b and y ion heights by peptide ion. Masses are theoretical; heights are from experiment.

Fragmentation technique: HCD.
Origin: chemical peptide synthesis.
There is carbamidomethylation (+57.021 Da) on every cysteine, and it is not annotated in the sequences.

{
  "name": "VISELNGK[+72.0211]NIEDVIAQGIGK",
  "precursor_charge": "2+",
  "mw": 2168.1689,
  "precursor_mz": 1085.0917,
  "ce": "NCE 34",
  "data": [[147.113, 11, "y_1"], [204.134, 59, "y_2"], [213.160, 47, "b_2"], [300.192, 21, "b_3"], [317.218, 12, "y_3"], [374.240, 81, "y_4"], [429.234, 37, "b_4"], [502.298, 31, "y_5"], [542.318, 9, "b_5"], [573.336, 100, "y_6"], [656.361, 5, "b_6"], [686.420, 42, "y_7"], [713.383, 6, "b_7"], [785.488, 20, "y_8"], [900.515, 22, "y_9"], [1029.557, 36, "y_10"], [1140.626, 5, "b_10"], [1142.642, 20, "y_11"], [1256.684, 31, "y_12"], [1456.801, 7, "y_13"], [1513.822, 14, "y_14"], [1627.865, 14, "y_15"]]
}

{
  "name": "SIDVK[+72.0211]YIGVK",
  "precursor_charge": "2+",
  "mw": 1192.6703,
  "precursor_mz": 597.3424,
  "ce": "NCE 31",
  "data": [[147.113, 36, "y_1"], [201.123, 67, "b_2"], [246.181, 5, "y_2"], [303.203, 33, "y_3"], [316.150, 60, "b_3"], [390.237, 5, "y_6^2"], [415.219, 26, "b_4"], [416.287, 19, "y_4"], [439.771, 9, "y_7^2"], [474.755, 1, "b_8^2"], [497.284, 9, "y_8^2"], [553.826, 1, "y_9^2"], [579.350, 58, "y_5"], [615.335, 5, "b_5"], [779.466, 48, "y_6"], [878.535, 23, "y_7"], [891.482, 1, "b_7"], [948.504, 2, "b_8"], [993.562, 100, "y_8"], [1047.572, 1, "b_9"]]
}

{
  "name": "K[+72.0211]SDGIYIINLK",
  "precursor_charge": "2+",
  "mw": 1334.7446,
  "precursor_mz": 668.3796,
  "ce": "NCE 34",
  "data": [[147.113, 29, "y_1"], [260.197, 31, "y_2"], [288.155, 49, "b_2"], [374.240, 97, "y_3"], [403.182, 39, "b_3"], [425.221, 2, "b_7^2"], [460.204, 32, "b_4"], [481.763, 1, "b_8^2"], [487.324, 93, "y_4"], [573.288, 12, "b_5"], [600.408, 44, "y_5"], [736.351, 14, "b_6"], [763.471, 100, "y_6"], [849.435, 13, "b_7"], [876.555, 15, "y_7"], [933.577, 46, "y_8"], [962.519, 3, "b_8"], [1048.604, 80, "y_9"], [1076.562, 4, "b_9"], [1135.636, 80, "y_10"], [1189.646, 1, "b_10"]]
}

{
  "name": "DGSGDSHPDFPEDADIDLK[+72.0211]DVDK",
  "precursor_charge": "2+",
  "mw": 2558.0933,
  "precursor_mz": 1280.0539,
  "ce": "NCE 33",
  "data": [[147.113, 44, "y_1"], [262.140, 36, "y_2"], [361.208, 39, "y_3"], [476.235, 49, "y_4"], [656.227, 100, "b_7"], [676.351, 34, "y_5"], [789.435, 30, "y_6"], [868.307, 62, "b_9"], [904.462, 27, "y_7"], [1015.375, 46, "b_10"], [1017.546, 26, "y_8"], [1241.471, 29, "b_12"], [1356.497, 29, "b_13"], [1542.562, 29, "b_15"], [1544.733, 40, "y_13"], [1903.881, 39, "y_16"]]
}

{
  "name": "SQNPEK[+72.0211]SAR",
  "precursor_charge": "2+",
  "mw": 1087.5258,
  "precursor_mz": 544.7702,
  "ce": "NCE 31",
  "data": [[175.119, 38, "y_1"], [216.098, 94, "b_2"], [246.156, 5, "y_2"], [330.141, 10, "b_3"], [333.188, 12, "y_3"], [380.203, 29, "y_6^2"], [427.194, 13, "b_4"], [437.225, 12, "y_7^2"], [533.304, 14, "y_4"], [662.347, 8, "y_5"], [759.400, 100, "y_6"], [873.442, 76, "y_7"]]
}

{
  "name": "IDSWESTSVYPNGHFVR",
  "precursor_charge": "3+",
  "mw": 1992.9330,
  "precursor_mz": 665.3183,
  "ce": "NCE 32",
  "data": [[175.119, 37, "y_1"], [229.118, 46, "b_2"], [274.187, 3, "y_2"], [308.172, 3, "y_5^2"], [365.193, 5, "y_6^2"], [413.720, 44, "y_7^2"], [421.256, 9, "y_3"], [495.251, 26, "y_8^2"], [502.230, 3, "b_4"], [544.785, 2, "y_9^2"], [558.315, 3, "y_4"], [588.301, 14, "y_10^2"], [615.336, 9, "y_5"], [631.272, 2, "b_5"], [682.341, 13, "y_12^2"], [718.304, 3, "b_6"], [729.379, 17, "y_6"], [746.863, 1, "y_13^2"], [826.432, 100, "y_7"], [839.902, 1, "y_14^2"], [940.932, 1, "y_16^2"], [989.495, 56, "y_8"], [1088.564, 5, "y_9"], [1175.596, 18, "y_10"], [1276.643, 6, "y_11"], [1363.675, 9, "y_12"], [1492.718, 2, "y_13"]]
}